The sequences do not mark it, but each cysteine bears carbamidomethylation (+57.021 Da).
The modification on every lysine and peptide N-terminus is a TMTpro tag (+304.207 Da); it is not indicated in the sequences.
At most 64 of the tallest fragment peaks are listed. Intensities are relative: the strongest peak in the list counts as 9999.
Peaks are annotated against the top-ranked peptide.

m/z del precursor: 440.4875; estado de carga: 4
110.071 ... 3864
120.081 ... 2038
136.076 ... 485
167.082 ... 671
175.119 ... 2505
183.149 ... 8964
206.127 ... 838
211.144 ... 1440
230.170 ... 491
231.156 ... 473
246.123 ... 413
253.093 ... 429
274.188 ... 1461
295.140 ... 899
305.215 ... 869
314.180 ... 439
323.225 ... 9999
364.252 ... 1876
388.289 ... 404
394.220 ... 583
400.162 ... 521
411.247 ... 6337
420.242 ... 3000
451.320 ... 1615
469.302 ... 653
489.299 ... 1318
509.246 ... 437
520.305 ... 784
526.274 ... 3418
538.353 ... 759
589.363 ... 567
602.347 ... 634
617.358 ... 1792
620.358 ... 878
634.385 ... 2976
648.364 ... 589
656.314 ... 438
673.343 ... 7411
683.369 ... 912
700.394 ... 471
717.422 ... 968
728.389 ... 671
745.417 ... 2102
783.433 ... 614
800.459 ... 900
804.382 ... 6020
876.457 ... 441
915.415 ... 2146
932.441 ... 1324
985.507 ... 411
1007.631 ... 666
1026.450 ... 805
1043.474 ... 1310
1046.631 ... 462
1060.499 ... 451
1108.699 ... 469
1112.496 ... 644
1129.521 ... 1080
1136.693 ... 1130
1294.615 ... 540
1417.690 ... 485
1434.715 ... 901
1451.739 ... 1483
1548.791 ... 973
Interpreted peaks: internal LP-CO at 183.149 | y5 at 673.343 | y3 at 411.247 | y6 at 804.382 | immonium H at 110.071 | y4 at 526.274 | y1 at 175.119 | y7-NH3 at 915.415 | immonium F at 120.081 | y2 at 274.188 | internal LP at 211.144 | y7 at 932.441 | y8-NH3 at 1043.474 | y9-H2O at 1129.521 | intact tag at 305.215 | y3++ at 206.127 | y3-NH3 at 394.220 | internal FDH at 400.162 | y8 at 1060.499 | y5-NH3 at 656.314 | y4-NH3 at 509.246 | internal DH at 253.093
Likeliest peptide: PLPSQQMFDHVR (confidence 99%)
Modified residues: only the fixed ones | Molecular formula: C72[13C]7H124N20[15N]2O21S | Monoisotopic mass: 1757.9208 Da | Precursor error: +0.1 ppm | Share of listed intensity explained: 53% | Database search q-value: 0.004 | Measured neutral mass: 1757.921 Da | Stretches of unproven order: P1-S4

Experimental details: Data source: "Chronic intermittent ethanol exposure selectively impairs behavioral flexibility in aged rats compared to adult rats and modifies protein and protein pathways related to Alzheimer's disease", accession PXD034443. Sample: Rattus norvegicus. Sample details: material: hippocampus; time: young adult (8 weeks old at start); tmt mix: ethanol gavage and water gavage rats; fraction: 11. Proteolysis: trypsin. The instrument in this experiment was Q Exactive HF.